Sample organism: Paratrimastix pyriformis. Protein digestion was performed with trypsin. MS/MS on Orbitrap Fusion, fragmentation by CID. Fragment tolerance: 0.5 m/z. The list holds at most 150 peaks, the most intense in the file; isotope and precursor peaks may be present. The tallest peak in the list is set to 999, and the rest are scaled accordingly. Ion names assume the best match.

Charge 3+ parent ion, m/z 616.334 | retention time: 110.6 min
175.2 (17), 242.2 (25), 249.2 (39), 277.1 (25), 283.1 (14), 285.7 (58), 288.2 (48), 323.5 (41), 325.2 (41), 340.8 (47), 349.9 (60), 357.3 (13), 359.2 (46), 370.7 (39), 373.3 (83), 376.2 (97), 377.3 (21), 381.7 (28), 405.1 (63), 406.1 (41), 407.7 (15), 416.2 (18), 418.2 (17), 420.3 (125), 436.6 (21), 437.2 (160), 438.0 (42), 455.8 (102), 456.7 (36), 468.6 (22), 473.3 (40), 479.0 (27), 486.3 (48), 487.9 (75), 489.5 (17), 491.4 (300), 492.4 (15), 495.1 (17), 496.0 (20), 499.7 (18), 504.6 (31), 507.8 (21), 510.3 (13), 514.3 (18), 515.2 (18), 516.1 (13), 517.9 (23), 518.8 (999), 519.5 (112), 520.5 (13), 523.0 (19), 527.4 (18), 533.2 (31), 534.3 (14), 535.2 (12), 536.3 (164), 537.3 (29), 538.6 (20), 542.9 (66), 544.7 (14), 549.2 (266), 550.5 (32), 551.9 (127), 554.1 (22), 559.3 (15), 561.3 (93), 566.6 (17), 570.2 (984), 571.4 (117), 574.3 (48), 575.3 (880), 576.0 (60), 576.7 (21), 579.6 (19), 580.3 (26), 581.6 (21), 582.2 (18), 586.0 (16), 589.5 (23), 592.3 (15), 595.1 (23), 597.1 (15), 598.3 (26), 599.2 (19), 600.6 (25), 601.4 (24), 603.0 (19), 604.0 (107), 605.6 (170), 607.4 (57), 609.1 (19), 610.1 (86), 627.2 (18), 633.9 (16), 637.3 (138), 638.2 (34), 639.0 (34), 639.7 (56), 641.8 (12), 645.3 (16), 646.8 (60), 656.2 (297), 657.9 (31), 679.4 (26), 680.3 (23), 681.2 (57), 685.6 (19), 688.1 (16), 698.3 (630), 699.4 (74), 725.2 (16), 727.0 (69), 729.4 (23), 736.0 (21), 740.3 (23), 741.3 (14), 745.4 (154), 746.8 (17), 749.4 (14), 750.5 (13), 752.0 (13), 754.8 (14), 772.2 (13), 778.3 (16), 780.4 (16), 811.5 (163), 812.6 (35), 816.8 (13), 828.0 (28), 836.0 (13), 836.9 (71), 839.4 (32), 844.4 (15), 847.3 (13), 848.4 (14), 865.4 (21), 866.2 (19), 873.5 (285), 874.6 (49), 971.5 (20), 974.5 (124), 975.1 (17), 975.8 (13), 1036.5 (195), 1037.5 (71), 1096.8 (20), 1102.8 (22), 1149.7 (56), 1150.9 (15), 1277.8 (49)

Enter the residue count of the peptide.
A total of 14 residues.

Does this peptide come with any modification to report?
Yes. Modification(s): a TMT 6/10/11-plex tag on the N-terminus.

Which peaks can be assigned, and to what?
| m/z | ion |
|---|---|
| 288.2 | y2+ +IR |
| 473.3 | y4+ +GQ |
| 570.2 | y5+ +P |
| 698.3 | y6+ +Q |
| 811.5 | y7+ +I |
| 974.5 | y8+ +Y |
| 551.9 | y9++ +Q |
| 549.2 | b3+ +(tmt)-GMM |
| 745.4 | b5+ +PV |
| 373.3 | b5++ |
| 873.5 | b6+ +Q |
| 437.2 | b6++ |
| 1036.5 | b7+ +Y |
| 518.8 | b7++ |
| 1149.7 | b8+ +I |
| 575.3 | b8++ |
| 836.9 | b13++ |
| 571.4 | y5+ isotope |
| 699.4 | y6+ isotope |
| 812.6 | y7+ isotope |
| 874.6 | b6+ isotope |
| 1037.5 | b7+ isotope |
| 1150.9 | b8+ isotope |

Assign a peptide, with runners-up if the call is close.
(tmt)-GMMPVQYIQPGQIR (very high, 99%)

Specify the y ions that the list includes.
y2, y4, y5, y6, y7, y8 and y9.

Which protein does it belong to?
Saposin B-type domain-containing protein (PAPYR_2130, A0ABQ8UW07), residues 230 to 243.

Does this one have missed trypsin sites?
There are none.

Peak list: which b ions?
b3, b5, b6, b7, b8 and b13.